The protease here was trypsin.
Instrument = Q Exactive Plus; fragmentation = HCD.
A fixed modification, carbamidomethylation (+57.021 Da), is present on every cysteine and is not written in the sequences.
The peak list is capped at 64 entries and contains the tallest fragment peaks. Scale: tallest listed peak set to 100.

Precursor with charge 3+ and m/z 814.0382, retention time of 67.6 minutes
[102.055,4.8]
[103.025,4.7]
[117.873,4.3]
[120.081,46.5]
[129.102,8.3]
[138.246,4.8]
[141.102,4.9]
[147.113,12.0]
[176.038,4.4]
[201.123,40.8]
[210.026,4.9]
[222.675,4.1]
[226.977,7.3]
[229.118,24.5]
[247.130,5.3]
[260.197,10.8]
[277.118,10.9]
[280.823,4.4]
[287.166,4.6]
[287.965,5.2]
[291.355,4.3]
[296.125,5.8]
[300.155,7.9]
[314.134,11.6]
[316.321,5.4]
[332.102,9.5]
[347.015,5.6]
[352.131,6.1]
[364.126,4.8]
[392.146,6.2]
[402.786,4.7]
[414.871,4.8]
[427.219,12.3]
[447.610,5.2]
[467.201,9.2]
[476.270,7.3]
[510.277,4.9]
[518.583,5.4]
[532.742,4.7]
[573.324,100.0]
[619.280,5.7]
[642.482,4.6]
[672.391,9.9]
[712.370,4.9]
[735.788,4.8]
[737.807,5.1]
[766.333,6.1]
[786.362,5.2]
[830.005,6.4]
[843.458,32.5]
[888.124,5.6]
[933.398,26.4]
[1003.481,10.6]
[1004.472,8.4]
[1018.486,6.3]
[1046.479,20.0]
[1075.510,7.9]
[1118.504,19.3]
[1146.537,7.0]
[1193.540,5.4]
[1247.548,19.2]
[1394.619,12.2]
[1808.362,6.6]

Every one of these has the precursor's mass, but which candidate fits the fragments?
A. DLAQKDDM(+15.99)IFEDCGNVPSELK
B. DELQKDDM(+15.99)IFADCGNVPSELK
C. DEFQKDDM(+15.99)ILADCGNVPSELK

DLAQKDDM(+15.99)IFEDCGNVPSELK, option A.

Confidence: 99%
Ions assigned: y1+ at 147.113, y2+ at 260.197, y4+ at 476.270, y5+ at 573.324, y5++ at 287.166, y6+ at 672.391, y8+ at 843.458, y9+ at 1003.481, y10+ at 1118.504, y11+ at 1247.548, y12+ at 1394.619, b2+ at 229.118, b3+ at 300.155, b7+ at 786.362, b8+ at 933.398, b8++ at 467.201, b9+ at 1046.479, b10+ at 1193.540, y1-H2O+ at 129.102, a2+ at 201.123, a9+ at 1018.486, FE internal at 277.118, PSE-H2O internal at 296.125, PSE internal at 314.134, CGN internal at 332.102, FED internal at 392.146, PSEL internal at 427.219, E immonium at 102.055, F immonium at 120.081